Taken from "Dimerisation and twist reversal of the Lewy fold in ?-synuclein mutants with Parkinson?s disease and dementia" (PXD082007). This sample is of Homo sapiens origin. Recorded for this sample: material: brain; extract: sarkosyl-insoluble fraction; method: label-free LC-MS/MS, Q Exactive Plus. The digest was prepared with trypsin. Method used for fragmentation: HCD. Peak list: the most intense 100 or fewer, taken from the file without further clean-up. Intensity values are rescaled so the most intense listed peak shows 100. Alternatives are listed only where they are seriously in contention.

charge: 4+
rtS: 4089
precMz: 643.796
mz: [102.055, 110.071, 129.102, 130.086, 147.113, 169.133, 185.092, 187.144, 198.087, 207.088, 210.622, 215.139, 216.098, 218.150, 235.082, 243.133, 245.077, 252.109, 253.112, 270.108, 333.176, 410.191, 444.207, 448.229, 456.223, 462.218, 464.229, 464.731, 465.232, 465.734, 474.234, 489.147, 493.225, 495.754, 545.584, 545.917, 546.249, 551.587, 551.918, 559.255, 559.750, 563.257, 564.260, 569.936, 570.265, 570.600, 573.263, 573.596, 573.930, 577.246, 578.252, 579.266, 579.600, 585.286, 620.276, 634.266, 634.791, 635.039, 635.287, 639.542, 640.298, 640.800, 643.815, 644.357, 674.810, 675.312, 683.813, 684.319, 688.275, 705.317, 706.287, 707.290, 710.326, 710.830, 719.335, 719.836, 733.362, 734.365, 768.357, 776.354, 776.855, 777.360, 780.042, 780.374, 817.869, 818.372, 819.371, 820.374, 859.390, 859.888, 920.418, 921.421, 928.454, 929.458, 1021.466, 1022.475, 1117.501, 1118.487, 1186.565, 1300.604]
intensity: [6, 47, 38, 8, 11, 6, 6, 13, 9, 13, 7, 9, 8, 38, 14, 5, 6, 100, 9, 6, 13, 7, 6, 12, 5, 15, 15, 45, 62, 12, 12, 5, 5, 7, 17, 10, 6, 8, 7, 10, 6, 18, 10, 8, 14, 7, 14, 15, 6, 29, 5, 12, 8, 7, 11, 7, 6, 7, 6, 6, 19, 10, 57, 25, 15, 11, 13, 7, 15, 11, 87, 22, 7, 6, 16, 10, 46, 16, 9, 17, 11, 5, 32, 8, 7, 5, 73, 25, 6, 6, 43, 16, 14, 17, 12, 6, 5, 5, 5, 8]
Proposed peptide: HNPVDGIKESSDSANTTIEDEDAK
Assignment confidence: high
Theoretical neutral mass: 2571.1572 Da; Matched intensity: 65%; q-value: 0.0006; Peptide ends: one end was not made by the enzyme; Stretches of unproven order: H1-N2, P3-V4, K8-E9, S10-D12
Peak assignments: 147.113 y1+; 218.150 y2+; 333.176 y3+; 462.218 y4+; 577.246 y5+; 706.287 y6+; 819.371 y7+; 410.191 y7++; 920.418 y8+; 1021.466 y9+; 252.109 b2+; 448.229 b4+; 563.257 b5+; 620.276 b6+; 733.362 b7+; 495.754 b9++; 640.298 b12++; 683.813 b13++; 719.335 b14++; 776.354 b15++; 551.587 b16+++; 129.102 y1-H2O+; 130.086 y1-NH3+; 444.207 y4-H2O+; 688.275 y6-H2O+; 1117.501 y10-H2O+; 1118.487 y10-NH3+; 559.255 y10-H2O++; 235.082 b2-NH3+; 674.810 b13-H2O++; 710.326 b14-H2O++; 817.869 b16-H2O++; 639.542 parent-NH3++++; 187.144 int. TI-CO; 198.087 int. NT-H2O; 215.139 int. TI; 216.098 int. NT; 243.133 int. IE; 245.077 int. ED; 489.147 int. EDED; 102.055 Imm-E; 110.071 Imm-H; 253.112 b2+ isotope; 551.918 b16+++ isotope; 564.260 b5+ isotope; 578.252 y5+ isotope; 640.800 b12++ isotope; 675.312 b13-H2O++ isotope; 684.319 b13++ isotope; 707.290 y6+ isotope; 710.830 b14-H2O++ isotope; 719.836 b14++ isotope; 734.365 b7+ isotope; 776.855 b15++ isotope; 777.360 b15++ 2nd isotope; 818.372 b16-H2O++ isotope; 820.374 y7+ isotope; 921.421 y8+ isotope; 1022.475 y9+ isotope